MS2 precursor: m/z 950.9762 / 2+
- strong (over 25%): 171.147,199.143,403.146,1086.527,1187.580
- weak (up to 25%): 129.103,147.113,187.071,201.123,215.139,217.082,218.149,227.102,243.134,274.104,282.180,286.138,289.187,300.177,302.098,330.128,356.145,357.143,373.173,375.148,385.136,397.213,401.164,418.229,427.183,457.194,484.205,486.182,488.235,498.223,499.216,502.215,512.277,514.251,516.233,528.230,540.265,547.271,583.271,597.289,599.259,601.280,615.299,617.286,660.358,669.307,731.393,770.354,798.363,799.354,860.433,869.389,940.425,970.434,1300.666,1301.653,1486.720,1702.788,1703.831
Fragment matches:
* 147.113 = y1
* 218.149 = y2
* 289.187 = y3
* 418.229 = y4
* 547.271 = y5
* 660.358 = y6
* 731.393 = y7
* 860.433 = y8
* 1086.527 = y10
* 1187.580 = y11
* 1300.666 = y12
* 1486.720 = y14
* 1702.788 = y16
* 199.143 = b2
* 601.280 = b6
* 129.103 = y1-H2O
* 201.123 = y2-NH3
* 282.180 = b3-H2O
* 397.213 = b4-H2O
* 583.271 = b6-H2O
* 171.147 = a2
* 187.071 = int(GE)
* 215.139 = int(IT)
* 217.082 = int(TD)
* 227.102 = int(PE)
* 243.134 = int(EI)
* 274.104 = int(TDG)
* 302.098 = int(DGE)
* 330.128 = int(EEA)
* 356.145 = int(PEE)
* 373.173 = int(VTDG)
* 401.164 = int(EEAA)
* 403.146 = int(TDGE)
* 427.183 = int(PEEA)
* 457.194 = int(TPEE)
* 540.265 = int(PEEAL)
* 669.307 = int(PEEALE)
Best hit: VVTDGEITPEEALEEAAK [0.99]
Modifications: none | Formula: C81H133N19O33 | Bonds covered: 13 of 17 | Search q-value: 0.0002 | Organism: Pyrococcus furiosus | Neutral mass: 1899.938 Da

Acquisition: Sample species: Pyrococcus furiosus. Proteins were cut into peptides with trypsin. Acquisition was done on Q Exactive HF.